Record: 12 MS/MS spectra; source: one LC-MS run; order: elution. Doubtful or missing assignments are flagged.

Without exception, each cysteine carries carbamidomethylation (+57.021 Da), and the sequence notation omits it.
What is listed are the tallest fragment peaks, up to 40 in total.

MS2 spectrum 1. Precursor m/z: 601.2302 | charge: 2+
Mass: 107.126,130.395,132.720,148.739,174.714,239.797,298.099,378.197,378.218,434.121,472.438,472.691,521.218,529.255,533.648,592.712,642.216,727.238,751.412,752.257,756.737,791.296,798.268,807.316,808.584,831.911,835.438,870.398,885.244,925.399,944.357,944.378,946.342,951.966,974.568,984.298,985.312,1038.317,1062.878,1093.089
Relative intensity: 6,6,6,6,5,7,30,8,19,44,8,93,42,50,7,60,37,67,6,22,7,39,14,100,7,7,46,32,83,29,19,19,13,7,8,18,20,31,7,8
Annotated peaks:
807.32  y6
944.38  y7 +H
472.69  y7(2+)
521.22  y8(2+) +P
642.22  b5
885.24  b6 +Y(+79.97)
434.12  b6-H2O(2+)
298.10  internal HC
Ranked matches: {"CPHCSY(+79.97)VAK": 0.99}
Calculated mass: 1200.4457 Da
Explained intensity: 43%
Backbone bonds with an ion: 5 of 8
Organism: Homo sapiens
Stretches of unproven order: C4-S5, V7-K9

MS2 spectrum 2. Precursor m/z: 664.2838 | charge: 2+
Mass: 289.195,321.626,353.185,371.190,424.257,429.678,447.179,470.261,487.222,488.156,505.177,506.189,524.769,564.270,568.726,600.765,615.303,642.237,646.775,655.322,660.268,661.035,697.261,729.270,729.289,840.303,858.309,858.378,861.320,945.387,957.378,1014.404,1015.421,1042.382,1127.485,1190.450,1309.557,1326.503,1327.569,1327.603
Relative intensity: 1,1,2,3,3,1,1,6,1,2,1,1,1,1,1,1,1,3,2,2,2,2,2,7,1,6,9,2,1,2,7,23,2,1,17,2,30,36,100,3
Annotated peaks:
505.18  y3 +Y(+79.97)SR
642.24  y4 +H
729.27  y5 +S
858.31  y6 +E
957.38  y7 +V
1014.40  y8 +G
1127.49  y9 +L
371.19  b4
470.26  b5 +V
488.16  y3-NH3
840.30  y6-H2O
353.19  b4-H2O
615.30  prec-H3PO4(2+)
1327.57  prec
Ranked matches: {"EALGVESHY(+79.97)SR": 0.98}
Calculated mass: 1326.5605 Da
Explained intensity: 64%
Backbone bonds with an ion: 7 of 10
Organism: Homo sapiens
Stretches of unproven order: E1-A2, Y9-R11

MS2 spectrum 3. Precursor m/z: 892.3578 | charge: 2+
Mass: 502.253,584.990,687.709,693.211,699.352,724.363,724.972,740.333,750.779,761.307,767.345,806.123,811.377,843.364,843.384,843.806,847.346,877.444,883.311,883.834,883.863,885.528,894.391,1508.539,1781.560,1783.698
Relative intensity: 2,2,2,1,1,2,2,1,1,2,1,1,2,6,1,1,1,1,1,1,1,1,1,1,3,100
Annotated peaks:
502.25  y4
767.35  b6
1508.54  b12
843.36  prec-H3PO4(2+)
883.83  prec-NH3(2+)
1783.70  prec
Ranked matches: {"RFGEYNSNM(+15.99)S(+79.97)PEEK": 0.40, "RFGEYNS(+79.97)NM(+15.99)SPEEK": 0.15}

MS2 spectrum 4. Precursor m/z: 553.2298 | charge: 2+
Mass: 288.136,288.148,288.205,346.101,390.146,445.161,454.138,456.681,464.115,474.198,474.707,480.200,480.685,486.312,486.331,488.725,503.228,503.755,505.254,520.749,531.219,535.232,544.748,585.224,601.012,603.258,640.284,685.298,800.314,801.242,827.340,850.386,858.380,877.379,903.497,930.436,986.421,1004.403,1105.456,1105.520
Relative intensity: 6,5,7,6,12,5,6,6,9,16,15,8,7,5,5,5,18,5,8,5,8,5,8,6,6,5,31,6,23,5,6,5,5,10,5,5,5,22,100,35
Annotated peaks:
390.15  y2 +Y(+79.97)K
503.23  y3 +L
640.28  y4 +H
800.31  y5 +C
474.20  y6(2+) +F
1004.40  y7 +G
288.14  b3-H2O
585.22  b5-H2O
1105.46  prec
Ranked matches: {"TGFCHLY(+79.97)K": 0.99}
Calculated mass: 1104.4464 Da
Explained intensity: 51%
Backbone bonds with an ion: 6 of 7
Organism: Homo sapiens
Stretches of unproven order: Y7-K8

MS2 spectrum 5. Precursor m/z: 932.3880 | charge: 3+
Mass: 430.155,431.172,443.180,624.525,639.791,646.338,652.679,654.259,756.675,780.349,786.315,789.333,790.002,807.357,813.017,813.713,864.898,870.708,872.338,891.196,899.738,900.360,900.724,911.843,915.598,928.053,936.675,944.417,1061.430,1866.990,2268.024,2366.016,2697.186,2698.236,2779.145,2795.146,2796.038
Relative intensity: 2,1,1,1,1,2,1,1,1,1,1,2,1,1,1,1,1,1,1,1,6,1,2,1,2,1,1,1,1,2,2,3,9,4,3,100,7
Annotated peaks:
646.34  y6
900.36  y8 +SS(+79.97)
864.90  y16(2+)
1061.43  y19(2+) +S(+79.97)EP
2366.02  y21 +PF
430.16  b5
2268.02  y21-H3PO4
872.34  b9-H3PO4
899.74  prec-H3PO4(3+)
2795.15  prec
Ranked matches: {"GEGDAPFS(+79.97)EPGTTSTQRPSS(+79.97)PETATK": 0.30, "GEGDAPFS(+79.97)EPGTTSTQRPS(+79.97)SPETATK": 0.05, "GEGDAPFSEPGTTS(+79.97)TQRPSS(+79.97)PETATK": 0.05}

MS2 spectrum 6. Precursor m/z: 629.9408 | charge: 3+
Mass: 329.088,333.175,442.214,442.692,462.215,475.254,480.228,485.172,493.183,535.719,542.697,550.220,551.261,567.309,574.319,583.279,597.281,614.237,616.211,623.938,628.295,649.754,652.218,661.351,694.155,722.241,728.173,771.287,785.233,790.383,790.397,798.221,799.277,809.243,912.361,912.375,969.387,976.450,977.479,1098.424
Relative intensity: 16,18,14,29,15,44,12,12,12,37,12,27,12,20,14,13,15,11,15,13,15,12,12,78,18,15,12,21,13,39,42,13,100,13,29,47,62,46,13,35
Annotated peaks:
333.18  y3 +GEK
475.25  y5 +AA
574.32  y6 +V
661.35  y7 +S
790.40  y8 +E
976.45  y10 +GE
652.22  b5
799.28  b6 +F
912.36  b7 +I
969.39  b8 +G
1098.42  b9 +E
614.24  b10(2+) +E
771.29  a6
597.28  prec-H3PO4(3+)
623.94  prec-H2O(3+)
Ranked matches: {"Y(+79.97)PSHSFIGEESVAAGEK": 0.99}
Calculated mass: 1886.8088 Da
Explained intensity: 54%
Backbone bonds with an ion: 9 of 16
Organism: Homo sapiens
Stretches of unproven order: Y1-S5, G15-K17

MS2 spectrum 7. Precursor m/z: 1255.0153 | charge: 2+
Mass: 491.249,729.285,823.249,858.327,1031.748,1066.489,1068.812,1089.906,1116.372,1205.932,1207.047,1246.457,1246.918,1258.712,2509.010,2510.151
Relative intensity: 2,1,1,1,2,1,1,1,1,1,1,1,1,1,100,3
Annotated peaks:
1066.49  y8
729.29  b6
858.33  b7 +E
2509.01  prec
Ranked matches: {"NCEVPEEPEDEDLVHPTY(+79.97)EK": 0.30, "NCEVPEEPEDEDLVHPT(+79.97)YEK": 0.30}

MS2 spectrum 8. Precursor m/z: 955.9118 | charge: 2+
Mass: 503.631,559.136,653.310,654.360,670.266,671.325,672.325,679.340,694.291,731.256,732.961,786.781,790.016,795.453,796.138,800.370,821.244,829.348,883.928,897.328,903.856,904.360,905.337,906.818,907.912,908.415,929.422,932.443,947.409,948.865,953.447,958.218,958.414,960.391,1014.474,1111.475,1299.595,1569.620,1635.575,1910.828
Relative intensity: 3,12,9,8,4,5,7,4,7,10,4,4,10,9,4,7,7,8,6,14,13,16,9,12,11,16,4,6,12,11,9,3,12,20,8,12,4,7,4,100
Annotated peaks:
670.27  y5
1111.48  y9
1569.62  y13
671.33  b6
800.37  b7 +E
960.39  b8 +C
653.31  b6-H2O
947.41  prec-NH3(2+)
1910.83  prec
Ranked matches: {"EVLAEEECPALGT(+79.97)QER": 0.90}
Calculated mass: 1909.8129 Da
Explained intensity: 41%
Backbone bonds with an ion: 5 of 15
Organism: Homo sapiens
Stretches of unproven order: E1-L3, A4-E6, P9-L11, G12-R16

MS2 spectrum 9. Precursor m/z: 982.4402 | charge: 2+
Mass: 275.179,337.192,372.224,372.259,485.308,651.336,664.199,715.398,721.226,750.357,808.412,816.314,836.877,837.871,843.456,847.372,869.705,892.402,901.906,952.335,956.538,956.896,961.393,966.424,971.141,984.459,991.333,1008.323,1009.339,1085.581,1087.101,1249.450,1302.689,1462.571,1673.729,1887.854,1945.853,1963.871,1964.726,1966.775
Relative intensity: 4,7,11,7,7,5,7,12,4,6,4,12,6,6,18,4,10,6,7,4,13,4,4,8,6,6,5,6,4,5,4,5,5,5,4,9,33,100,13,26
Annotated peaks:
372.22  y3 +PQK
485.31  y4 +L
715.40  y6 +ET
843.46  y7 +Q
956.54  y8 +L
1085.58  y9 +E
836.88  y13(2+)
664.20  b4
1963.87  prec
Ranked matches: {"YQEY(+79.97)TNELQETLPQK": 0.99}
Calculated mass: 1962.8612 Da
Explained intensity: 43%
Backbone bonds with an ion: 8 of 14
Organism: Homo sapiens
Stretches of unproven order: Y1-Q2, E3-Y4, T5-N6, E10-T11, P13-K15

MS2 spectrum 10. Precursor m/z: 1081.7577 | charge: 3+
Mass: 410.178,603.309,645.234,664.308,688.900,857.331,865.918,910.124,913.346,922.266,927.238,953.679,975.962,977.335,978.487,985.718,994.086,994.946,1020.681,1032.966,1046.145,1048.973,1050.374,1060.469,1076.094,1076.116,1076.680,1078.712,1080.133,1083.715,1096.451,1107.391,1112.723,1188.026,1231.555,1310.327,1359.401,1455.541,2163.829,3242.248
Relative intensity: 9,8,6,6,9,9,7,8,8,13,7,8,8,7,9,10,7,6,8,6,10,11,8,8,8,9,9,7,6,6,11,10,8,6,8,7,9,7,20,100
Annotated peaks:
603.31  y5
1050.37  b17(2+)
1107.39  b18(2+) +N
977.34  b16-NH3(2+)
1076.09  prec-NH3(3+)
Ranked matches: {"DNDDDQS(+79.97)DKGTY(+79.97)TIELENPNSEEVEAR": 0.20, "DNDDDQSDKGTY(+79.97)T(+79.97)IELENPNSEEVEAR": 0.10, "DNDDDQSDKGTY(+79.97)TIELENPNS(+79.97)EEVEAR": 0.05, "DNDDDQSDKGT(+79.97)Y(+79.97)TIELENPNSEEVEAR": 0.05}

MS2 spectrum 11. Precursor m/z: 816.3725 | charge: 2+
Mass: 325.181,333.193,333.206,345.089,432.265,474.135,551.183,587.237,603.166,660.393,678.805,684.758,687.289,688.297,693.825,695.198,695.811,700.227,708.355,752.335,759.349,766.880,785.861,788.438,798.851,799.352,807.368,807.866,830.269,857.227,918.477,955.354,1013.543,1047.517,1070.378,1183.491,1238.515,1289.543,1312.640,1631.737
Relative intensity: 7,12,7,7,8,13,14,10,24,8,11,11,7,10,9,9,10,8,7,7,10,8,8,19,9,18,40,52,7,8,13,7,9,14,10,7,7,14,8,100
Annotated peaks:
333.19  y2 +WK
432.27  y3 +V
788.44  y6 +QDL
1289.54  y9 +Y(+79.97)EE
695.81  y10(2+) +T
752.34  y11(2+) +L
687.29  y10-NH3(2+)
325.18  b3-H2O
955.35  b7-NH3
1070.38  b8-NH3
807.37  prec-H2O(2+)
807.87  prec-NH3(2+)
1631.74  prec
Ranked matches: {"QLTY(+79.97)EEQDLVWK": 0.99}
Calculated mass: 1630.7280 Da
Explained intensity: 52%
Backbone bonds with an ion: 6 of 11
Organism: Homo sapiens
Stretches of unproven order: Y4-E6, Q7-L9, W11-K12

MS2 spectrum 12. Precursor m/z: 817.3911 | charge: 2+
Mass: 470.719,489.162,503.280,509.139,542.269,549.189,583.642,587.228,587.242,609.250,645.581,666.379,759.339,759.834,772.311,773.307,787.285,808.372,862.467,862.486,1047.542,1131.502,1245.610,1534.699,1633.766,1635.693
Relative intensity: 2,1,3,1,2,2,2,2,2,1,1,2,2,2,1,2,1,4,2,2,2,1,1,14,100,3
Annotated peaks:
503.28  y4
862.47  y7 +PVY
1047.54  y9 +NA
1534.70  y12 +PY(+79.97)F
587.23  b4
772.31  b6 +NA
1131.50  b9 +PVY
759.34  y12-NH3(2+)
808.37  prec-H2O(2+)
1633.77  prec
759.83  y12-NH3(2+) iso1
Ranked matches: {"VPY(+79.97)FNAPVYLENK": 0.90}
Calculated mass: 1632.7589 Da
Explained intensity: 85%
Backbone bonds with an ion: 4 of 12
Organism: Homo sapiens
Stretches of unproven order: P2-F4, N5-A6, P7-Y9, L10-K13

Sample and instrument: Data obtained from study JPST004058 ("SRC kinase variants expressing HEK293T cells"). Sampled organism(s): Homo sapiens. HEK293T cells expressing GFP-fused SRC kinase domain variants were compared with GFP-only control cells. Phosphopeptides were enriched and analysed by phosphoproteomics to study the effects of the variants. Sample conditions: strain: HEK293T; material: cell lysate; extract: TiO2 phosphopeptide enrichment. For digestion, trypsin was used.